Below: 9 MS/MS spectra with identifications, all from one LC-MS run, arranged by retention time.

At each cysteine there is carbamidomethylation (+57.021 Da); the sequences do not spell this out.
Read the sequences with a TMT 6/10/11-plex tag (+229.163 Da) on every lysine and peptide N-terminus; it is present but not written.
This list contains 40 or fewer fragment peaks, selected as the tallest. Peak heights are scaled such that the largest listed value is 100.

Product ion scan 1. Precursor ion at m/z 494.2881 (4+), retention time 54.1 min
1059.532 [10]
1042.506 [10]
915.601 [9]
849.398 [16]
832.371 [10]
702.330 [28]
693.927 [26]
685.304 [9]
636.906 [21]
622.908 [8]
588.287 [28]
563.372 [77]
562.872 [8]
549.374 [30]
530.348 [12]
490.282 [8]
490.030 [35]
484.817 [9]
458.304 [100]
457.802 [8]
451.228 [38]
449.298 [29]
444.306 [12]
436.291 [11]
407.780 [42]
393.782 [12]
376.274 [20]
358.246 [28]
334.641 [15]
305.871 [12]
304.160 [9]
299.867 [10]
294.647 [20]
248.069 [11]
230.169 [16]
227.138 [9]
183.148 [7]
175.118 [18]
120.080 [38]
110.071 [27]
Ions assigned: y1 +R 175.118; y2 +E 304.160; y3 +F 451.228; y4 +H 588.287; y4++ 294.647; y5 +N 702.330; y6 +F 849.398; y8 +PL 1059.532; b2++ +KQ 358.246; b3++ +V 407.780; b4 +T 915.601; b4++ 458.304; b6++ +PL 563.372; b7++ +F 636.906; b8++ +N 693.927; y5-NH3 685.304; y6-NH3 832.371; y8-NH3 1042.506; b4-H2O++ 449.298; precursor-NH3++++ 490.030; immonium H 110.071; immonium F 120.080; cleaved tag 230.169; precursor-NH3++++ isotope 490.282
ID: KQVTPLFNHFER (confidence 0.99)

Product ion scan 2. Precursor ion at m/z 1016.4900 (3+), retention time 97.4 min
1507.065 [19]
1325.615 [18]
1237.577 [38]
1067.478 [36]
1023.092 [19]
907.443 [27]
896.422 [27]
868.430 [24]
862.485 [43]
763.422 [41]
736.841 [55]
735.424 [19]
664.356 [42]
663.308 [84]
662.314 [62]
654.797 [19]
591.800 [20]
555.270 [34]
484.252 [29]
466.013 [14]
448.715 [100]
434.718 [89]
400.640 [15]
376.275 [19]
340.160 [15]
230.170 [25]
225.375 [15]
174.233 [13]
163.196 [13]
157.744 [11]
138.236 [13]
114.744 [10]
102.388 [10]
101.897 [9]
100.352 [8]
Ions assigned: y1 +K 376.275; y5 907.443; y6 +C 1067.478; y8 +GL 1237.577; b4 662.314; b6 +PH 896.422; b6++ 448.715; b8++ +VN 555.270; b10 +TD 1325.615; b10++ 663.308; b11++ +F 736.841; b10-NH3++ 654.797; a6 868.430; cleaved tag 230.170
ID: QGSCPHVNTDFPQLGLCQDQCK (confidence 0.90)

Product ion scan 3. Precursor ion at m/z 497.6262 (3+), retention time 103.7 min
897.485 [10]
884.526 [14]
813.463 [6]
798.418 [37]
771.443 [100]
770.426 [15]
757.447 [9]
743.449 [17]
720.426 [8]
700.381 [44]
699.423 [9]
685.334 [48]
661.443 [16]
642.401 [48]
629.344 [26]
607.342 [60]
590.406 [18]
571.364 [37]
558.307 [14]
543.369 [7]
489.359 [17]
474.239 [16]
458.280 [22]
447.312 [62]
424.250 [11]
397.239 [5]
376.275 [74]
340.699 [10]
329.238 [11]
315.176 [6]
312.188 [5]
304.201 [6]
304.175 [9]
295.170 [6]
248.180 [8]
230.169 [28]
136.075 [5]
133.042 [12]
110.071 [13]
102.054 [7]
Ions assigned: y1 +K 376.275; y2 +A 447.312; y3 +C 607.342; y3++ 304.175; y4 +I 720.426; b1 +V 329.238; b2 +E 458.280; b3 +L 571.364; b4 +A 642.401; b5 +E 771.443; b6 +I 884.526; a3 543.369; a5 743.449; immonium E 102.054; immonium C(cam) 133.042; cleaved tag 230.169
ID: VELAEICAK (confidence 0.99)

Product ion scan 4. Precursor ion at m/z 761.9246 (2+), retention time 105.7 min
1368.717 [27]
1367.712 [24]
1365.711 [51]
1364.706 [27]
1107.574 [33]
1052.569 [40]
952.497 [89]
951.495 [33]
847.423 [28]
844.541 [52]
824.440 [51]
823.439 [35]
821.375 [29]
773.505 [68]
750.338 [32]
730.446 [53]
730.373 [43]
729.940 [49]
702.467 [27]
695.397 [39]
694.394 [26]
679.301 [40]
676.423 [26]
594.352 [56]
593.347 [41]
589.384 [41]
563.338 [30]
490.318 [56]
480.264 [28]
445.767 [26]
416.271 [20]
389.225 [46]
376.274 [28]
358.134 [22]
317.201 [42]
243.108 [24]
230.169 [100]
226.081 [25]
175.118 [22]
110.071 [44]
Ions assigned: y1 +R 175.118; y9 847.423; y11 +FI 1107.574; b1 +S 317.201; b2 +V 416.271; b3 +F 563.338; b4 +I 676.423; cleaved tag 230.169
ID: SVFILGASGETGR (confidence 0.90)

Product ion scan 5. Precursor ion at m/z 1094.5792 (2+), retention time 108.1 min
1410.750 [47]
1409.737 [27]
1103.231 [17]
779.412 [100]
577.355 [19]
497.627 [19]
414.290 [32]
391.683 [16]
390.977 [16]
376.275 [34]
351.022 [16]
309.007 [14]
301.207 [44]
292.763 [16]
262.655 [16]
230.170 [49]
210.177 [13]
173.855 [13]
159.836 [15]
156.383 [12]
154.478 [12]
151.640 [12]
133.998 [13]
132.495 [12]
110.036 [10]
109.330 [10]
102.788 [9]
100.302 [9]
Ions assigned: y1 +K 376.275; y11 1409.737; b1 +A 301.207; b2 +L 414.290; b3 +Y 577.355; b5 +SD 779.412; cleaved tag 230.170
ID: ALYSDPQSSETSAFVK (confidence 0.90)

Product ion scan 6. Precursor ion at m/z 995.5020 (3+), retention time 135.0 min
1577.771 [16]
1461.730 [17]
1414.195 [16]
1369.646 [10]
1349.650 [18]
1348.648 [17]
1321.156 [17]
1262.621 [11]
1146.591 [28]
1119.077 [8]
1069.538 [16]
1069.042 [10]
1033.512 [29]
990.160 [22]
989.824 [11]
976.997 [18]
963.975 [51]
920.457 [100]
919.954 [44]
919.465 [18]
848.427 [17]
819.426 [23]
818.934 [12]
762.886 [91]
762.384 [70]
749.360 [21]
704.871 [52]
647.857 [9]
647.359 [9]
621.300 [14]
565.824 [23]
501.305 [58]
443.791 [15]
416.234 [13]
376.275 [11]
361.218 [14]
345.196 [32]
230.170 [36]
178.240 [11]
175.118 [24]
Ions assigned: y1 +R 175.118; y3 +SV 361.218; y5 +ME 621.300; y6 +Q 749.360; y7 +V 848.427; y8 +A 919.465; y9 +N 1033.512; y10 +L 1146.591; y12 +SD 1348.648; y13 +L 1461.730; b1 +D 345.196; b2 +A 416.234; b4++ +LK 443.791; b5++ +D 501.305; b6++ +E 565.824; b7++ +Y 647.359; b8++ +D 704.871; b9++ +D 762.384; b12++ +LSD 919.954; b15++ +LNA 1069.042; precursor-NH3+++ 989.824; cleaved tag 230.170; b7++ isotope 647.857; b9++ isotope 762.886; precursor-NH3+++ isotope 990.160; b15++ isotope 1069.538; y12 isotope 1349.650
ID: DALKDEYDDLSDLNAVQMESVR (confidence 0.99)

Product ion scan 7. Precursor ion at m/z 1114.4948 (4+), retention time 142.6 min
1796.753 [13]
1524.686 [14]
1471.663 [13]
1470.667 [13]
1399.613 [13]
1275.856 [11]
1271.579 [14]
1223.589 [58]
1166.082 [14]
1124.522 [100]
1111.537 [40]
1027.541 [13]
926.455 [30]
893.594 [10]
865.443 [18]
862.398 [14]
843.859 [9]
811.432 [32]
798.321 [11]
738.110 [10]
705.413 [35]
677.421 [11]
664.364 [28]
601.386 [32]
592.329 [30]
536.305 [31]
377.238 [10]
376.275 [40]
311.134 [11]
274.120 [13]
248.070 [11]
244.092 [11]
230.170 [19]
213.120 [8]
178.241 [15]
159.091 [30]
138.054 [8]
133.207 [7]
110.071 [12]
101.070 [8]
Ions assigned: y1 +K 376.275; y2 +C 536.305; y3 +Q 664.364; y4 +F 811.432; y5 +D 926.455; y7 +GQ 1111.537; y8 +C 1271.579; y10 +AQ 1470.667; b1 +F 377.238; b4 +GGT 592.329; b5 +I 705.413; b6 +C 865.443; b9 +SGD 1124.522; b10 +V 1223.589; b12 +WD 1524.686; a5 677.421; int. DQ 244.092; int. CS 248.070; int. IC 274.120; immonium Q 101.070; immonium W 159.091; cleaved tag 230.170; y10 isotope 1471.663
ID: FGGTICSGDVWDQASCQSPTACLEQAQCGQDFQCK (confidence 0.90)

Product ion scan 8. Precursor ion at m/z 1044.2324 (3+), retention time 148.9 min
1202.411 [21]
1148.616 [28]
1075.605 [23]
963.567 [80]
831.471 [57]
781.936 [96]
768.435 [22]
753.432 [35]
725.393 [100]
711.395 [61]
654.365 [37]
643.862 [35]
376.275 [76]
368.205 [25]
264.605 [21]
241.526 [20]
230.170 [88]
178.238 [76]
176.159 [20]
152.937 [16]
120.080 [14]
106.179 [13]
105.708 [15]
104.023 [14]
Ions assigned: y1 +K 376.275; y3 +YD 654.365; y4 +V 753.432; y6 +PL 963.567; b7++ 643.862; b8++ +Y 725.393; b9++ +I 781.936; b10++ +V 831.471; cleaved tag 230.170
ID: MDLEKPNYIVPDYMPLVYDK (confidence 0.90)

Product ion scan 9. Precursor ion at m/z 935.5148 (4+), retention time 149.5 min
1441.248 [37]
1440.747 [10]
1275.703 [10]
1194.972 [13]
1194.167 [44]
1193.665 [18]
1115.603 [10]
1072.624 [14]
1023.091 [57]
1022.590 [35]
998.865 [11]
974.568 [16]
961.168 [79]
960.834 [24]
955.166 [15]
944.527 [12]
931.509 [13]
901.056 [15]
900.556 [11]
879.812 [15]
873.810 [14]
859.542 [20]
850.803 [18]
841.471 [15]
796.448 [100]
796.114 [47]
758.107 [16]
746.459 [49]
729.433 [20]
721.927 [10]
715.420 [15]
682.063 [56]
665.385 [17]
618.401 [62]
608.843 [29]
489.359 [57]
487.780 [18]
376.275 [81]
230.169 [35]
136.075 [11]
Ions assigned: y1 +K 376.275; y2 +I 489.359; y3 +E 618.401; y4 +Q 746.459; y5 +L 859.542; b4++ 487.780; b6++ +LE 608.843; b7++ +L 665.385; b8++ +L 721.927; b9++ +K 900.556; b11++ +ED 1022.590; b11+++ 682.063; b14++ +VQD 1193.665; b14+++ 796.114; b18++ 1440.747; b18+++ 960.834; y4-NH3 729.433; int. LKED 715.420; immonium Y 136.075; cleaved tag 230.169; b14+++ isotope 796.448; b9++ isotope 901.056; b18+++ isotope 961.168; b11++ isotope 1023.091; b14++ isotope 1194.167
ID: EKEELELLKEDVQDYSEDLQEIK (confidence 0.99)

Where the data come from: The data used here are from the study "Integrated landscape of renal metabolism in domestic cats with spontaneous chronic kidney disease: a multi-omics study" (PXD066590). Source organism: Felis catus. The sample: material: kidney cortex. Digestion was done with trypsin. Which instrument? Orbitrap Fusion Lumos.